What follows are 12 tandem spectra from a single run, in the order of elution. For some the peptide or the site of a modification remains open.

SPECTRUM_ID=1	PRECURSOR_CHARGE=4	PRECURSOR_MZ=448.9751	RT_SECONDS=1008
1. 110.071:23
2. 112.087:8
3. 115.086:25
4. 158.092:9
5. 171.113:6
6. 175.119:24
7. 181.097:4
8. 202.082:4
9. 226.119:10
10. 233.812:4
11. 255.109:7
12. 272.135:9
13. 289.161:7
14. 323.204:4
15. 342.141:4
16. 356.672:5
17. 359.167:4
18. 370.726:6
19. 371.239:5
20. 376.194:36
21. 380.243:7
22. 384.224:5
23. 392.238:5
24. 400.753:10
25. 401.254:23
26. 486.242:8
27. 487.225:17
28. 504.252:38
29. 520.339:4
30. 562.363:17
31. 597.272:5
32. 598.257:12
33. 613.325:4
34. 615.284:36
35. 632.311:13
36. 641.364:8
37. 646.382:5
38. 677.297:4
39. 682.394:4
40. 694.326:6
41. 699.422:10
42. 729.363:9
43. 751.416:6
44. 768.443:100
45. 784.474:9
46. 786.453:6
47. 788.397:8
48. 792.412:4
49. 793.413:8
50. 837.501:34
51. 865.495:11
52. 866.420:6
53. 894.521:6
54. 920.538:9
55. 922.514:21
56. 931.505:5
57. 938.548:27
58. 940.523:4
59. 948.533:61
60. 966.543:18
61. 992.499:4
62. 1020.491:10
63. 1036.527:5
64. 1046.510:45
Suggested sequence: (tmtpro)-TRHS(ph)PTPQQSNR
Probability: 90%
Other candidates: (tmtpro)-TRHSPT(ph)PQQSNR 5%
Localization is not certain.
Chemical formula: C64[13C]7H119N24[15N]2O26P
Theoretical neutral mass: 1791.8702 Da
Precursor mass error: +0.6 ppm
Backbone bonds with an ion: 9 of 11
Observed mass: 1791.871 Da
Peak annotations, assuming the first:
175.119,y1
289.161,y2
376.194,y3
504.252,y4
632.311,y5
729.363,y6
562.363,b2
699.422,b3
233.812,b3 3+
866.420,b4
158.092,y1-NH3
272.135,y2-NH3
359.167,y3-NH3
486.242,y4-H2O
487.225,y4-NH3
615.284,y5-NH3
356.672,y6-NH3 2+
682.394,b3-NH3
768.443,b4-H3PO4
865.495,b5-H3PO4
966.543,b6-H3PO4
1046.510,b6-H2O
202.082,int(SN)
226.119,int(PQ)
110.071,immonium H
112.087,immonium R-NH3

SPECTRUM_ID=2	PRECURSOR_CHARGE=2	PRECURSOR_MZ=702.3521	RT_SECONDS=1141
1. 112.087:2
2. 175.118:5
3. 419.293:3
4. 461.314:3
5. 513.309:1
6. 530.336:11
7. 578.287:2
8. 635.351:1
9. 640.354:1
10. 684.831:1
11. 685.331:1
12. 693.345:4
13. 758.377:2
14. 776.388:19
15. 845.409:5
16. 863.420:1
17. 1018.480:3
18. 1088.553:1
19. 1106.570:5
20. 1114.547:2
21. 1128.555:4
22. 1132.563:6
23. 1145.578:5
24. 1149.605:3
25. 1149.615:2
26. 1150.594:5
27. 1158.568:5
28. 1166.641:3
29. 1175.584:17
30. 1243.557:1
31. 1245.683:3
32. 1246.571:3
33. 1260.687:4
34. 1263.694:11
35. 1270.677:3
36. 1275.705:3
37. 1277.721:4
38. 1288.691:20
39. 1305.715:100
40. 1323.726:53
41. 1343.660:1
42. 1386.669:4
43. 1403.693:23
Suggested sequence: (tmtpro)-RS(ph)PTGSTASR
Probability: 90%
Chemical formula: C47[13C]7H96N17[15N]2O22P
Theoretical neutral mass: 1402.6890 Da
Precursor mass error: +0.4 ppm
Backbone bonds with an ion: 4 of 9
Protein: Cytoplasmic linker associated protein 1 (Clasp1, F1LNQ9)
Observed mass: 1402.690 Da
Peak annotations:
175.118,y1
578.287,y6
776.388,y8
461.314,b1
758.377,y8-H2O
845.409,y9-H3PO4
530.336,b2-H3PO4
693.345,p-H2O 2+
1403.693,p
112.087,immonium R-NH3

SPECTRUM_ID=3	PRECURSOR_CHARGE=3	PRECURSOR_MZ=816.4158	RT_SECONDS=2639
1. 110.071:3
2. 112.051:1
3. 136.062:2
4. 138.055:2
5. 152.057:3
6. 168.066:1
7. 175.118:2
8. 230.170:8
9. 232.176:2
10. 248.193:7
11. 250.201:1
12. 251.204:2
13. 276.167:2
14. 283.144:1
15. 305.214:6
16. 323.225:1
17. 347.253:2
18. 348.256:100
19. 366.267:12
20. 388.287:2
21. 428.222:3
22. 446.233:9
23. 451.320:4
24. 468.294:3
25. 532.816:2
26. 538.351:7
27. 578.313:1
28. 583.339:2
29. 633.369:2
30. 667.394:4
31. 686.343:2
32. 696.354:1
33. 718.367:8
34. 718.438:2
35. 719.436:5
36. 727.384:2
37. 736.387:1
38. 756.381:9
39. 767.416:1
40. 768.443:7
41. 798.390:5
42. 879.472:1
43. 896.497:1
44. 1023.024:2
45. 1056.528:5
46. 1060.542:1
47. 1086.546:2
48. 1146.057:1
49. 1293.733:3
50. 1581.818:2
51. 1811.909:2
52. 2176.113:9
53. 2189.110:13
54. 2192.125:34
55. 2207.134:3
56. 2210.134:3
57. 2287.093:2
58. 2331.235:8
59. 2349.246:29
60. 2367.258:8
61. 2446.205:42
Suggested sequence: (tmtpro)-K(tmtpro)ES(ph)ETQC(cam)QTESK(tmtpro)
Probability: 90%
Chemical formula: C80[13C]21H171N20[15N]6O38PS
Theoretical neutral mass: 2446.2233 Da
Precursor mass error: +0.9 ppm
Backbone bonds with an ion: 6 of 11
Protein: Eukaryotic translation initiation factor 2-alpha kinase 3 (Eif2ak3, Q9Z1Z1)
Observed mass: 2446.226 Da
Peak annotations:
451.320,y1
538.351,y2
667.394,y3
768.443,y4
896.497,y5
1056.528,y6
696.354,b6 2+
879.472,y5-NH3
468.294,b3-H3PO4 2+
532.816,b4-H3PO4 2+
583.339,b5-H3PO4 2+
1293.733,b6-H3PO4
727.384,b7-H3PO4 2+
1581.818,b8-H3PO4
1811.909,b10-H3PO4
305.214,whole tag

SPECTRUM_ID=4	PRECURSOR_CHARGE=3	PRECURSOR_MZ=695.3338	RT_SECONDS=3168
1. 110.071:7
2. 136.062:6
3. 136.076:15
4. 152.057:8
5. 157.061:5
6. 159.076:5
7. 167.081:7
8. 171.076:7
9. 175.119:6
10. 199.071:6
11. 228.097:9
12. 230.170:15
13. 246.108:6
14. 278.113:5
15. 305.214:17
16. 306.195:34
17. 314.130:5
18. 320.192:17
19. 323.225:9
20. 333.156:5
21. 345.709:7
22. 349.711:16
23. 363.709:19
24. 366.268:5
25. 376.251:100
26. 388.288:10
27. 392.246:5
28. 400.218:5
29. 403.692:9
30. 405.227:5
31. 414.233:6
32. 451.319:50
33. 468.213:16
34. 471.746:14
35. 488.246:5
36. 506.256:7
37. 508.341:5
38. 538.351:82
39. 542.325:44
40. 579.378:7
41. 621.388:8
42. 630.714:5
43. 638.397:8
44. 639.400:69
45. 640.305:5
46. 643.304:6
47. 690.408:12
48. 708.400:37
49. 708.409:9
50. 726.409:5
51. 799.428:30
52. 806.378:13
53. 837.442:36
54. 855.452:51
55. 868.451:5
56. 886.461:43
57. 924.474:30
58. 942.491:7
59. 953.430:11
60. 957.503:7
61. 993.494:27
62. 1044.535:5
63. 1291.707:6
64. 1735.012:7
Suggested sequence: (tmtpro)-APS(ph)PSESSASC(cam)TSK(tmtpro)
Probability: 99%
Chemical formula: C70[13C]14H141N18[15N]4O34PS
Theoretical neutral mass: 2082.9790 Da
Precursor mass error: +0.3 ppm
Backbone bonds with an ion: 10 of 13
Observed mass: 2082.980 Da
Peak annotations:
451.319,y1
538.351,y2
639.400,y3
799.428,y4
400.218,y4 2+
886.461,y5
957.503,y6
1044.535,y7
376.251,b1
640.305,b3
953.430,b6
621.388,y3-H2O
868.451,y5-H2O
542.325,b3-H3PO4
726.409,b5-H3PO4
806.378,b5-H2O
855.452,b6-H3PO4
942.491,b7-H3PO4
159.076,int(SA)
228.097,int(SSA-H2O)
246.108,int(SSA)
305.214,whole tag

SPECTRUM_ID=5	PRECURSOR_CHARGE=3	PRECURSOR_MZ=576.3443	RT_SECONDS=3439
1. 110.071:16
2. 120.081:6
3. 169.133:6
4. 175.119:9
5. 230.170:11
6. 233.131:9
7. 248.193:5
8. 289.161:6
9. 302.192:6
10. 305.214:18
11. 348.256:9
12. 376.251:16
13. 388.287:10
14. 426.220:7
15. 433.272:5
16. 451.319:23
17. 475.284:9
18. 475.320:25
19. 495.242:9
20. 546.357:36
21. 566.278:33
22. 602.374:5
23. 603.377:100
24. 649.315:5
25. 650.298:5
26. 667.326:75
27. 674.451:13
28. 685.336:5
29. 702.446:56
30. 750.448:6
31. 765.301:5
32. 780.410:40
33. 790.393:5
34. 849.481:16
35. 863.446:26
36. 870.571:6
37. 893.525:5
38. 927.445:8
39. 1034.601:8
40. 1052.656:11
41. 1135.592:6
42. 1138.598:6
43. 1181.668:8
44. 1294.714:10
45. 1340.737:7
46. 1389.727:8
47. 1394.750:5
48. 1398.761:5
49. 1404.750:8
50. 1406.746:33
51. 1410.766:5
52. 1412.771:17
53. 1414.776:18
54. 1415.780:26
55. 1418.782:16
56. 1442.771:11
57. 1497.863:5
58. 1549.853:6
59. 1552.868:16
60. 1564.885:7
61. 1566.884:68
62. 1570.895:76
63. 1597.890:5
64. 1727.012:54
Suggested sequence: (tmtpro)-GALFGANANRK(tmtpro)
Probability: 85%
Chemical formula: C64[13C]14H129N19[15N]4O20
Theoretical neutral mass: 1726.0135 Da
Precursor mass error: -1.4 ppm
Backbone bonds with an ion: 5 of 10
Protein: V-type proton ATPase subunit E 1 (Atp6v1e1, Q6PCU2)
Observed mass: 1726.011 Da
Peak annotations:
451.319,y1
1034.601,y7
1181.668,y8
433.272,b2
546.357,b3
750.448,b5
1727.012,p
120.081,immonium F
305.214,whole tag

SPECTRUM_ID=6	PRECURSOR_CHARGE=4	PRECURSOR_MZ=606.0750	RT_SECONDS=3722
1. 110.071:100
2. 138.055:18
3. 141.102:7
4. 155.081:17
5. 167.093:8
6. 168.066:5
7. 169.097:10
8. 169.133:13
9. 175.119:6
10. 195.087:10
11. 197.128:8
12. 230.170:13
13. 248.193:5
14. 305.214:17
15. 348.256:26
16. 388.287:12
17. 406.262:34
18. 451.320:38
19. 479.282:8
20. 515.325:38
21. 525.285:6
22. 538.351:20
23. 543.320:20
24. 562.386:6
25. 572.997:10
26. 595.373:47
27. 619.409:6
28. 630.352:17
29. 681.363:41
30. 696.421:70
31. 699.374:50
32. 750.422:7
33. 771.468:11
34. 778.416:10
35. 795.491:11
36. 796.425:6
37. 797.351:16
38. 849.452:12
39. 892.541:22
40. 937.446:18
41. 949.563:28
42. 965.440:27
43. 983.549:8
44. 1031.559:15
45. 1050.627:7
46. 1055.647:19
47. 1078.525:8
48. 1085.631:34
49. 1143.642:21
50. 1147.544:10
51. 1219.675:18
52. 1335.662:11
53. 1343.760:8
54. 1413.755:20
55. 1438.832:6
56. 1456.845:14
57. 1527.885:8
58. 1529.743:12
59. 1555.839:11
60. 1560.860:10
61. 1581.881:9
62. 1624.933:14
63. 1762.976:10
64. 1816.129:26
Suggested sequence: (tmtpro)-THSS(ph)PALSLGHGPVTGSK(tmtpro)
Probability: 95%
Chemical formula: C90[13C]14H172N25[15N]4O34P
Theoretical neutral mass: 2420.2710 Da
Precursor mass error: -0.1 ppm
Backbone bonds with an ion: 16 of 17
Protein: Pleckstrin and Sec7 domain containing 2 (Psd2, A0ABK0L6K1)
Observed mass: 2420.271 Da
Peak annotations:
451.320,y1
538.351,y2
595.373,y3
696.421,y4
795.491,y5
892.541,y6
949.563,y7
1143.642,y9
1343.760,y11
1456.845,y12
1527.885,y13
1624.933,y14
406.262,b1
543.320,b2
630.352,b3
797.351,b4
965.440,b6
1078.525,b7
1335.662,b10
1529.743,b12
1438.832,y12-H2O
699.374,b4-H3PO4
796.425,b5-H3PO4
1147.544,b8-H2O
515.325,a2
937.446,a6
141.102,int(PA-CO)
155.081,int(GP)
167.093,int(GH-CO)
169.097,int(PA)
169.133,int(PV-CO)
195.087,int(GH)
197.128,int(PV)
110.071,immonium H
305.214,whole tag

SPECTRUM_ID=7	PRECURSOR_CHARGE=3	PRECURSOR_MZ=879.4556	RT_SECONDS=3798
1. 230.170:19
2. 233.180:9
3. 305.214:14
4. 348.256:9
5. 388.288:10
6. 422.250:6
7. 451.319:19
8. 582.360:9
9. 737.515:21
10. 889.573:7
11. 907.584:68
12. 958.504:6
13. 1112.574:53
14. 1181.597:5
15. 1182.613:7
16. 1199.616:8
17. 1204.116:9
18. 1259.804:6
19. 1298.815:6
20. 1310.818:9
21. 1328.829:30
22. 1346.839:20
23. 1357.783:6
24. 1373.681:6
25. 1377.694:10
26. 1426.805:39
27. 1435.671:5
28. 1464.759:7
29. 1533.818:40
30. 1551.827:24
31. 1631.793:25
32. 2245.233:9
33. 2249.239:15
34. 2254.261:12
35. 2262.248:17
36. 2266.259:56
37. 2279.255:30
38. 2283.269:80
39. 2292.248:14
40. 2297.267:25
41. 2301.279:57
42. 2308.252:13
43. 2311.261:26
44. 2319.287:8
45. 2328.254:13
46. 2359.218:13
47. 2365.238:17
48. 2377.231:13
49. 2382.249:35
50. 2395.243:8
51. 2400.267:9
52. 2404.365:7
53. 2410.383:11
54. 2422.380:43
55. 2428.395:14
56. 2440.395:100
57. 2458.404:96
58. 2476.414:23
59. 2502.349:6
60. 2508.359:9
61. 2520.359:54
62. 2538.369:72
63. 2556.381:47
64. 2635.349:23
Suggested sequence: (tmtpro)-K(tmtpro)ST(ph)PVRS(ph)PGGSTMMK(tmtpro)
Probability: 90%
Other candidates: (tmtpro)-K(tmtpro)S(ph)TPVRS(ph)PGGSTMMK(tmtpro) 5%
Localization is not certain.
Chemical formula: C88[13C]21H191N23[15N]6O36P2S2
Theoretical neutral mass: 2635.3450 Da
Precursor mass error: -0.0 ppm
Backbone bonds with an ion: 8 of 14
Protein: Paralemmin-1 (Palm, Q920Q0)
Observed mass: 2635.345 Da
Peak annotations, assuming the first:
451.319,y1
582.360,y2
958.504,y6
1112.574,y8
1435.671,y10
1631.793,y12
737.515,b1
1357.783,b6
1181.597,y9-H3PO4
1533.818,y12-H3PO4
907.584,b3-H3PO4
1259.804,b6-H3PO4
1426.805,b7-H3PO4
305.214,whole tag

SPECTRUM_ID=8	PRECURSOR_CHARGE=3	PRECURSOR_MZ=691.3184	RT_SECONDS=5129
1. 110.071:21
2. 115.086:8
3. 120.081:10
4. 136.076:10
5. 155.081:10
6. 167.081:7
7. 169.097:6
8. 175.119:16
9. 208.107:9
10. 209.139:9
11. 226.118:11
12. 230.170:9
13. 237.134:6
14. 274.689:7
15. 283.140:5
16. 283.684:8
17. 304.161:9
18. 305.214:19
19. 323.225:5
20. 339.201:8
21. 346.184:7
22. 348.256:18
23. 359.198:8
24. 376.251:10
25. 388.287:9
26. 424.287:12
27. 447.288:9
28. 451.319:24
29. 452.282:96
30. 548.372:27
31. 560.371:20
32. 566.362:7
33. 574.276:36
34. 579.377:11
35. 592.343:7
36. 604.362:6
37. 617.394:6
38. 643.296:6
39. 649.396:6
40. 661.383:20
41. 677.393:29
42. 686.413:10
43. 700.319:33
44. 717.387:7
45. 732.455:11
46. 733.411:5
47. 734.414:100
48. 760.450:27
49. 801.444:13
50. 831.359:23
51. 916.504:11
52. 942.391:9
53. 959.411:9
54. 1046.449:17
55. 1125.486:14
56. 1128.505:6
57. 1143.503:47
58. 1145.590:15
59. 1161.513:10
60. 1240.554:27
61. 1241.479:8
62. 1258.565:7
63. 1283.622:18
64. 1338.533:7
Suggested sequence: (tmtpro)-FPQGPPSQMGS(ph)PMGNR
Probability: 99%
Chemical formula: C79[13C]7H136N23[15N]2O28PS2
Theoretical neutral mass: 2070.9341 Da
Precursor mass error: -0.4 ppm
Backbone bonds with an ion: 7 of 15
Protein: Paraspeckle component 1 (Pspc1, Q4KLH4)
Observed mass: 2070.933 Da
Peak annotations:
175.119,y1
346.184,y3
574.276,y5
1241.479,y11
1338.533,y12
452.282,b1
677.393,b3
734.414,b4
643.296,y6-H3PO4
700.319,y7-H3PO4
831.359,y8-H3PO4
959.411,y9-H3PO4
1046.449,y10-H3PO4
1143.503,y11-H3PO4
1240.554,y12-H3PO4
717.387,b4-NH3
424.287,a1
649.396,a3
155.081,int(GP)
226.118,int(PQ)
283.140,int(PQG)
120.081,immonium F
305.214,whole tag

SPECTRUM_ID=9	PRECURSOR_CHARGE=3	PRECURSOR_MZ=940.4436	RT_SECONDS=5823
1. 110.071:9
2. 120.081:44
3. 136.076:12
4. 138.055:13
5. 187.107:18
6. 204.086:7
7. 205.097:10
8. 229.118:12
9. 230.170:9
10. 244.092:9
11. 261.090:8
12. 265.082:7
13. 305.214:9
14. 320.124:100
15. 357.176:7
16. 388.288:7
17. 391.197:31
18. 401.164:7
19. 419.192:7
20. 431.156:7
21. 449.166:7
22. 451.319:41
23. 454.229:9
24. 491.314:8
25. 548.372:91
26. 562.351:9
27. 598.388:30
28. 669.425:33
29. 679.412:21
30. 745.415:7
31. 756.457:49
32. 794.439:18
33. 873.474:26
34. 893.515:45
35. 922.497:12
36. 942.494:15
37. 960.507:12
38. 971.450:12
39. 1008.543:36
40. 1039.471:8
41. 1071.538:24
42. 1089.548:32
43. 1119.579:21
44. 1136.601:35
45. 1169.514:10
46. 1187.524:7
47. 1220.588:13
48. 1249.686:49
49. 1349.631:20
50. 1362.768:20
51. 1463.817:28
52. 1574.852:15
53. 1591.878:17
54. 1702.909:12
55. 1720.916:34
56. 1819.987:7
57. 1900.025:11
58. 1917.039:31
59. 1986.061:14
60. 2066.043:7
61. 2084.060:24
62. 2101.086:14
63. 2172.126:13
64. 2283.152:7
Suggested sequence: (tmtpro)-SVAS(ph)NQSEMEYSSLQDMPK(tmtpro)
Probability: 99%
Chemical formula: C103[13C]14H190N25[15N]4O44PS2
Theoretical neutral mass: 2818.3052 Da
Precursor mass error: +1.4 ppm
Backbone bonds with an ion: 9 of 18
Observed mass: 2818.309 Da
Peak annotations:
451.319,y1
548.372,y2
679.412,y3
794.439,y4
922.497,y5
491.314,b2
562.351,b3
971.450,b6
1187.524,b8
745.415,b5-H3PO4
873.474,b6-H3PO4
960.507,b7-H3PO4
1089.548,b8-H3PO4
1169.514,b8-H2O
1220.588,b9-H3PO4
1349.631,b10-H3PO4
357.176,int(LQD)
136.076,immonium Y
305.214,whole tag

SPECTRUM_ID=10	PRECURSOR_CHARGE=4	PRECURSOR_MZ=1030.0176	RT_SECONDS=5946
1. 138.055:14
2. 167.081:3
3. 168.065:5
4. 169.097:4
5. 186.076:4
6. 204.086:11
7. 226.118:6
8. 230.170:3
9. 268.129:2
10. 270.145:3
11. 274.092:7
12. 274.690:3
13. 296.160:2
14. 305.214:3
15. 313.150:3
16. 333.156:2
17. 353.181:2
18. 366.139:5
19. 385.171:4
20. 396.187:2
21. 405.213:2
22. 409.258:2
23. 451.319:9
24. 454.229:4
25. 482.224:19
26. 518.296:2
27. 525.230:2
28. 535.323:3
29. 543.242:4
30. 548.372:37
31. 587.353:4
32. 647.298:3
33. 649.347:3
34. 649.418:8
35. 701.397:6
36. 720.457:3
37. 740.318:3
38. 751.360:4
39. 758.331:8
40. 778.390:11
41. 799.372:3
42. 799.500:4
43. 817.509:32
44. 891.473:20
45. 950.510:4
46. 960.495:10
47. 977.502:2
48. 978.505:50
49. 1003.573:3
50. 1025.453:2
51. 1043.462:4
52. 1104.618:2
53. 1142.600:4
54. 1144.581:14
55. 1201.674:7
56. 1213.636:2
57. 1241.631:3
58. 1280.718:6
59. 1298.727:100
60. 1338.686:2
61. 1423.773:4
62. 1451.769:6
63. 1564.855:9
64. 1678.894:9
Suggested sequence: (tmtpro)-SQEELSPS(ph)PPLLNPSTPQSTESQPPTGEPATPK(tmtpro)
Probability: 98%
Chemical formula: C163[13C]14H285N40[15N]4O65P
Theoretical neutral mass: 4116.0437 Da
Precursor mass error: -0.6 ppm
Backbone bonds with an ion: 13 of 32
Protein: MSL complex subunit 3 (Msl3, A0A8I6A9H7)
Observed mass: 4116.041 Da
Peak annotations:
451.319,y1
548.372,y2
274.690,y2 2+
649.418,y3
720.457,y4
817.509,y5
409.258,y5 2+
1003.573,y7
1104.618,y8
1201.674,y9
1298.727,y10
649.347,b3
778.390,b4
891.473,b5
978.505,b6
799.500,y5-H2O
1280.718,y10-H2O
960.495,b6-H2O
1144.581,b8-H3PO4
1241.631,b9-H3PO4
1338.686,b10-H3PO4
1451.769,b11-H3PO4
1564.855,b12-H3PO4
1678.894,b13-H3PO4
950.510,a6
169.097,int(PA)
226.118,int(PQ)
270.145,int(PAT)
296.160,int(PPT)
313.150,int(PQS)
353.181,int(PPTG)
385.171,int(PTGE)
482.224,int(PPTGE)
535.323,int(PPLLN)
543.242,int(PQSTE)
305.214,whole tag

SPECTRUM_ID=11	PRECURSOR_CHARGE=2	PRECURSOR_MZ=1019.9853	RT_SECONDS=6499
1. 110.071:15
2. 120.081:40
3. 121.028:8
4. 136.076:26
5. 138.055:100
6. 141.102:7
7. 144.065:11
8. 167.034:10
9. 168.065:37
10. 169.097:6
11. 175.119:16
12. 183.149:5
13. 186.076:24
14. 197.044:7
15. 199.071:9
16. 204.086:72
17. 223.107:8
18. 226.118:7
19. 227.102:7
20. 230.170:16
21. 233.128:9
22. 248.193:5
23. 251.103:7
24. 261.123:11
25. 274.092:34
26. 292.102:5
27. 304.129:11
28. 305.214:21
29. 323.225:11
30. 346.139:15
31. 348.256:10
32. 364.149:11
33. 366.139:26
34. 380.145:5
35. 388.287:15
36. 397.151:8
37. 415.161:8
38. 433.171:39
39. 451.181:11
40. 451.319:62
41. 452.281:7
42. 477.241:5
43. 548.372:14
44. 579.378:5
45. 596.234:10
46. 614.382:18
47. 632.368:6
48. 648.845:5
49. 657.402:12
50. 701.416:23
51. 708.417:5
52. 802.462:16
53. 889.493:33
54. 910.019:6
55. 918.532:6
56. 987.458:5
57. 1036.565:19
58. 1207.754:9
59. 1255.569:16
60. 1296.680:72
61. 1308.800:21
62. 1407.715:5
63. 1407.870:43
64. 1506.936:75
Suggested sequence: (ac)-SSFSYEPYFSTSYK(tmtpro)
Probability: 99%
Chemical formula: C90[13C]7H132N16[15N]2O30
Theoretical neutral mass: 2037.9532 Da
Precursor mass error: +1.4 ppm
Backbone bonds with an ion: 9 of 13
Protein: Neurofilament light polypeptide (Nefl, P19527)
Observed mass: 2037.956 Da
Peak annotations:
451.319,y1
614.382,y2
701.416,y3
802.462,y4
889.493,y5
1036.565,y6
1296.680,y8
648.845,y8 2+
364.149,b3
451.181,b4
1407.715,y9-H2O
199.071,b2-H2O
346.139,b3-H2O
433.171,b4-H2O
596.234,b5-H2O
380.145,int(SYE)
120.081,immonium F
136.076,immonium Y
305.214,whole tag

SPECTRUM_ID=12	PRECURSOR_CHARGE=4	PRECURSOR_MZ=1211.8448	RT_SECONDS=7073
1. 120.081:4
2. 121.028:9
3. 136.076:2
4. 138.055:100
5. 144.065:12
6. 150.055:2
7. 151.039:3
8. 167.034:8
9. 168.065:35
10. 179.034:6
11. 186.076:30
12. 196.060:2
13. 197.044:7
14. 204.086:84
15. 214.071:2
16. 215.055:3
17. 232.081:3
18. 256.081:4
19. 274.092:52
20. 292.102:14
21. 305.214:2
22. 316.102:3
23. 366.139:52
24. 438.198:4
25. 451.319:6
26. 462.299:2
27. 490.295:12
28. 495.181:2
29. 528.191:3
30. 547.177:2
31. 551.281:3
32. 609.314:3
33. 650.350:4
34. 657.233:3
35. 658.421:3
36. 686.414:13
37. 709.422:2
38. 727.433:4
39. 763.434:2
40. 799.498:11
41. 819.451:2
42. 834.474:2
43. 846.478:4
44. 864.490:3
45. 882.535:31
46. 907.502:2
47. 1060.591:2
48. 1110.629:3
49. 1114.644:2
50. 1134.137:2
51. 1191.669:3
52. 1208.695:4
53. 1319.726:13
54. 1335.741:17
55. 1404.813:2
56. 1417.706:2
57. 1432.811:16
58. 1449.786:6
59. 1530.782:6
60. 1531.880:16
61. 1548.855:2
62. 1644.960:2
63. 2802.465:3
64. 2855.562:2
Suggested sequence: (tmtpro)-GQPVLT(ph)PPDQLVIANIDQS(ph)DFEGFSYVNPQFVHPILQSAV
Probability: 35%
Other candidates: (tmtpro)-GQPVLT(ph)PPDQLVIANIDQSDFEGFS(ph)YVNPQFVHPILQSAV 30%; (tmtpro)-GQPVLT(ph)PPDQLVIANIDQSDFEGFSY(ph)VNPQFVHPILQSAV 25%
Localization is not certain.
Protein: Protein kinase C alpha type (Prkca, P05696)
Observed mass: 4843.350 Da
Peak annotations, assuming the first:
727.433,y7
864.490,y8
1110.629,y10
1335.741,y12
1449.786,y13
1548.855,y14
490.295,b2
686.414,b4
799.498,b5
1417.706,b10
1530.782,b11
709.422,y7-H2O
846.478,y8-H2O
882.535,b6-H3PO4
1191.669,b9-H3PO4
1319.726,b10-H3PO4
1432.811,b11-H3PO4
1531.880,b12-H3PO4
1644.960,b13-H3PO4
462.299,a2
658.421,a4
438.198,int(PPDQ)
551.281,int(PPDQL)
609.314,int(PQFVH)
650.350,int(PPDQLV)
120.081,immonium F
136.076,immonium Y
305.214,whole tag

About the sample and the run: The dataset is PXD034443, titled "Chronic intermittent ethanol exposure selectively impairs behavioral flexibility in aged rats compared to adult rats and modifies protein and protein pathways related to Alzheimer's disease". Sampled organism(s): Rattus norvegicus. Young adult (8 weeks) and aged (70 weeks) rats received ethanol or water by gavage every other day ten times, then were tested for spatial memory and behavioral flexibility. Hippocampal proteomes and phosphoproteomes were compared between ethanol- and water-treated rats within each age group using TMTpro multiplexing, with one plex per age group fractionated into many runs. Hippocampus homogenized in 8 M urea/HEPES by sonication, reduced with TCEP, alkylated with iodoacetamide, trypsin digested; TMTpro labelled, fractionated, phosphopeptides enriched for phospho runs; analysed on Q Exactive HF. The protease used was trypsin. The mass spectrometer used for acquisition was Q Exactive HF.